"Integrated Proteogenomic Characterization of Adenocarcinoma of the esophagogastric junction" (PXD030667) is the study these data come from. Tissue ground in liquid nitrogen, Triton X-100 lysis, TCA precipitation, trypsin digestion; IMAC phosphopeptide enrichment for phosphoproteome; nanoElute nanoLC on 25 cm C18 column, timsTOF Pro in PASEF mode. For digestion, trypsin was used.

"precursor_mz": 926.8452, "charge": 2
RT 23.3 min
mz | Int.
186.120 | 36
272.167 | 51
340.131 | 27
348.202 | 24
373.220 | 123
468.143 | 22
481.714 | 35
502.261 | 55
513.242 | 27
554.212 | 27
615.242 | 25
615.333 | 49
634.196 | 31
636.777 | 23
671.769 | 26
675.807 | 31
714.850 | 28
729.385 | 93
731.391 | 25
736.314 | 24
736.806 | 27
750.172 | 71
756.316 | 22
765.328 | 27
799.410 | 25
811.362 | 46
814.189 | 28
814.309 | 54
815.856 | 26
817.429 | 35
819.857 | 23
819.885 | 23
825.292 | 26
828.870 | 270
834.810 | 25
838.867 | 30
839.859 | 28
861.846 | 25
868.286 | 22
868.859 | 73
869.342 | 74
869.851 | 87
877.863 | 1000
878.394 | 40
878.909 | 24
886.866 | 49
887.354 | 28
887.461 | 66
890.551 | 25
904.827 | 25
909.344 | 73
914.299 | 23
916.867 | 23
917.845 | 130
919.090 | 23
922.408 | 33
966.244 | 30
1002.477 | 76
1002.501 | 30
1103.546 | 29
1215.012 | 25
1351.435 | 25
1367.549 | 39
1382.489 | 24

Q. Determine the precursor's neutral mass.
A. Take the m/z, subtract 1.00728, multiply what remains by 2, and you get 1851.676 Da.

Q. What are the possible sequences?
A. KGS(ph)DS(ph)DTDASNLETPR
Confidence: fairly confident

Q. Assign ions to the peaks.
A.
272.167	y2
373.220	y3
502.261	y4
615.333	y5
729.385	y6
887.461	y8
1002.477	y9
1103.546	y10
186.120	b2
468.143	b4
750.172	b6
966.244	b8
1351.435	b12
799.410	y7-NH3
1367.549	y12-H2O
825.292	y14-H2O++
868.286	b8-H3PO4
1382.489	b13-H3PO4
877.863	precursor-H3PO4++
917.845	precursor-H2O++

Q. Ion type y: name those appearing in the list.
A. y2, y3, y4, y5, y6, y8, y9 and y10.